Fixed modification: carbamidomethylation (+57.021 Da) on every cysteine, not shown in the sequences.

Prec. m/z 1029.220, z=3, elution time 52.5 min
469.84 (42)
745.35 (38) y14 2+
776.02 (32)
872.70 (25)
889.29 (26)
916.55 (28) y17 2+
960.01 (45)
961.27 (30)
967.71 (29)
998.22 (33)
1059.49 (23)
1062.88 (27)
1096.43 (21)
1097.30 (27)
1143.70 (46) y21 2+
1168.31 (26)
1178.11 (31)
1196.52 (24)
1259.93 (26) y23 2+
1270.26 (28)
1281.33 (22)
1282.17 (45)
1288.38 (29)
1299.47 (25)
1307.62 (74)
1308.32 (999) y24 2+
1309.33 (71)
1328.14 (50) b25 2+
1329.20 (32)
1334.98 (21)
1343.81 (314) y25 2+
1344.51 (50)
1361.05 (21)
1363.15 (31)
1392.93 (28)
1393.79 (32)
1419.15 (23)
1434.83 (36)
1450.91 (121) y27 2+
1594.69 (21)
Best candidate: LADVAPTMLDLLNVEKPAEM(ox)TGESLIVKA via the M+1 peak
Confidence: fairly confident
Chemical formula: C135H230N32O45S2
Calculated mass: 3083.6134 Da
Cleavages seen: 8 of 28
Organism: Trichococcus patagoniensis
Residues whose order the peaks leave open: L1-A2, D3-V4, T7-M8, L9-L12, N13-E15, K16-L25, I26-A29

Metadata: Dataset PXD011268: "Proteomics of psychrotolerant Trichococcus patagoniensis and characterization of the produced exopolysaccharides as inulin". The biological source of the sample is Trichococcus patagoniensis. Experimental condition: strain: DSM 18806T; material: cells; treatment: growth at 30 °C; extract: French press lysate, in-gel tryptic digest; fraction: gel slice c. Protein digestion was performed with trypsin. Acquisition: CID on LTQ Orbitrap. Fragment masses are of low resolution, good to about 0.5 m/z.